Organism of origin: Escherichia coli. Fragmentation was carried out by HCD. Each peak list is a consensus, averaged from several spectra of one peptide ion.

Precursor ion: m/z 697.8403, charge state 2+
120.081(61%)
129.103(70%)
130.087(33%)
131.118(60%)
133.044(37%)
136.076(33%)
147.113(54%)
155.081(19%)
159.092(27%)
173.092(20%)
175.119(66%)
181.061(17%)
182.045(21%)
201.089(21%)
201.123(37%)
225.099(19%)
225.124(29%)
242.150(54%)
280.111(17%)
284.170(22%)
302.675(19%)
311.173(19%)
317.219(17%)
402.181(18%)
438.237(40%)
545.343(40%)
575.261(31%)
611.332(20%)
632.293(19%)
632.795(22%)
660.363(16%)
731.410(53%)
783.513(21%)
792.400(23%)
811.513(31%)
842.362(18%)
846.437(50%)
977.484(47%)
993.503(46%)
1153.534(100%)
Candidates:
  LQC[Carbamidomethyl]FDADELKR (very high)
Elemental formula: C59H95N17O20S
Theoretical neutral mass: 1393.6660 Da
Share of listed intensity explained: 45%
Bonds covered: 7 of 10
Protein match: Glycerophosphodiester phosphodiesterase, periplasmic (glpQ, P09394)
Position in protein: 207-217
Annotated peaks: 175.119 is y1, 545.343 is y4, 660.363 is y5, 731.410 is y6, 846.437 is y7, 993.503 is y8, 1153.534 is y9, 242.150 is b2, 402.181 is b3, 632.293 is y10-H2O^2, 225.124 is b2-NH3, 120.081 is Imm-F, 133.044 is Imm-C(cam), 632.795 is y10-H2O^2 M+1